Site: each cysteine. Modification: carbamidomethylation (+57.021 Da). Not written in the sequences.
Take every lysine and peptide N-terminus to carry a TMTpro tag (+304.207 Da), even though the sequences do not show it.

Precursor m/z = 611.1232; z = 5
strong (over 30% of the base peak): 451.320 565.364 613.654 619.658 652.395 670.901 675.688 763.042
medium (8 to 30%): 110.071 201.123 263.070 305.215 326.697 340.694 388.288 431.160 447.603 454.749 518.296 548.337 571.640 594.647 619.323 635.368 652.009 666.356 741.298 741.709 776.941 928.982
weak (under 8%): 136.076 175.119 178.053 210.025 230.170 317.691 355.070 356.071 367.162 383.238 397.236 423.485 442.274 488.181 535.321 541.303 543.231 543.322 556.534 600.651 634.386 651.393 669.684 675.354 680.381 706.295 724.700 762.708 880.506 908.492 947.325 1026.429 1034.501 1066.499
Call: HTHIDKPDCSGPAM(ox)DISNK, probability 0.99
Mods: oxidation on M14
Elemental formula: C111[13C]21H214N30[15N]6O41S2
Error: +2.0 ppm
Matched intensity: 71%
Bonds covered: 17 of 18
Organism: Mus musculus
Precursor neutral mass: 3050.580 Da
Order not fixed by the main ion series: P7-D8
Labelled peaks: y3 at 652.395, b11+++ at 619.658, b13+++ at 675.688, b6++ at 670.901, b15+++ at 763.042, y2 at 565.364, y1 at 451.320, b8+++ at 518.296, b6+++ at 447.603, immonium H at 110.071, b12+++ at 652.009, intact tag at 305.215, b3++ at 340.694, b5++ at 454.749, internal IS at 201.123, internal PAM(ox)D at 431.160, y3-NH3 at 635.368, internal M(ox)D at 263.070, b8++ at 776.941, b9+++ at 571.640, y2-NH3 at 548.337, b11++ at 928.982, b5 at 908.492, b1 at 442.274, b14+++ at 724.700, b10+++ at 600.651, b2 at 543.322, b3 at 680.381, b4++ at 397.236, y3-H2O at 634.386, y5 at 880.506

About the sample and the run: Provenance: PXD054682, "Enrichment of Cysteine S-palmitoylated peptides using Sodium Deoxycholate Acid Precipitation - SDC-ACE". Species listed for the study: Acyrthosiphon pisum and Mus musculus. Protein digestion was performed with trypsin. Fragmentation: HCD.